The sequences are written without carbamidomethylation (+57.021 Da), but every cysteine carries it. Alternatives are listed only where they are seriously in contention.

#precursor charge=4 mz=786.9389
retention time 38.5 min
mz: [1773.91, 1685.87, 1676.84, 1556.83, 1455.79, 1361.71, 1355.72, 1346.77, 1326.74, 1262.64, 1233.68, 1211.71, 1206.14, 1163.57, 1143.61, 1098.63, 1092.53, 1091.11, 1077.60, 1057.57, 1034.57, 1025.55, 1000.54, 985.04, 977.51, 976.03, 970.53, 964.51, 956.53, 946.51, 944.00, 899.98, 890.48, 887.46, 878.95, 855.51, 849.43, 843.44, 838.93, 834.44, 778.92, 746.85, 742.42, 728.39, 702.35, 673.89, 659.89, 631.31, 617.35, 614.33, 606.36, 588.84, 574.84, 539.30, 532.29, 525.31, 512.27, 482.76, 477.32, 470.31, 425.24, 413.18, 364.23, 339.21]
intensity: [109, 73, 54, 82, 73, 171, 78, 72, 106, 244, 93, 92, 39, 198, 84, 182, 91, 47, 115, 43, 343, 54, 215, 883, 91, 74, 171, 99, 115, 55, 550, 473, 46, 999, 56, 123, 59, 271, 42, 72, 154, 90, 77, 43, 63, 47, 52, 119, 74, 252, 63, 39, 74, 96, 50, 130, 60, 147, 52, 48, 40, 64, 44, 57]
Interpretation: HLILKEDDIVGILETEDIKDLKPLNDR (prob. 0.99)
Precursor error: +5.9 ppm; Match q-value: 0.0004; Source protein: 20 kDa chaperonin, chloroplastic (CPN20, O65282); Observed mass: 3143.726 Da; Order not fixed by the main ion series: H1-I3, K5-E6, P23-R27
Annotated peaks: 614.33: y(5), 742.42: y(6) +K, 855.51: y(7) +L, 970.53: y(8) +D, 1098.63: y(9) +K, 1211.71: y(10) +I, 606.36: y(10)++, 1326.74: y(11) +D, 1455.79: y(12) +E, 728.39: y(12)++, 1556.83: y(13) +T, 778.92: y(13)++, 1685.87: y(14) +E, 843.44: y(14)++, 899.98: y(15)++ +L, 956.53: y(16)++ +I, 985.04: y(17)++ +G, 1034.57: y(18)++ +V, 1091.11: y(19)++ +I, 1206.14: y(21)++ +DD, 364.23: b(3) +HLI, 477.32: b(4) +L, 425.24: b(7)++ +KED, 964.51: b(8) +D, 482.76: b(8)++, 1077.60: b(9) +I, 539.30: b(9)++, 588.84: b(10)++ +V, 1233.68: b(11) +G, 617.35: b(11)++, 1346.77: b(12) +I, 673.89: b(12)++, 834.44: y(14)-H2O++, 976.03: y(17)-H2O++, 1025.55: y(18)-H2O++, 946.51: b(8)-H2O
Likely co-fragmented peptide: GVSLLLPTDVVVADKFAPDANSK, charge 3, m/z 786.10; its peaks: 631.31: y(6), 977.51: y(9), 1092.53: y(10), 1163.57: y(11), 1262.64: y(12), 1361.71: y(13), 1676.84: y(16), 1773.91: y(17)

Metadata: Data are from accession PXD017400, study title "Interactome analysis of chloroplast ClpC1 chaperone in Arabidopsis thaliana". The sample is from Arabidopsis thaliana. Sample conditions: material: rosette leaf, StrepTactin affinity eluate. Protease for the digest: trypsin. Acquired on Q Exactive.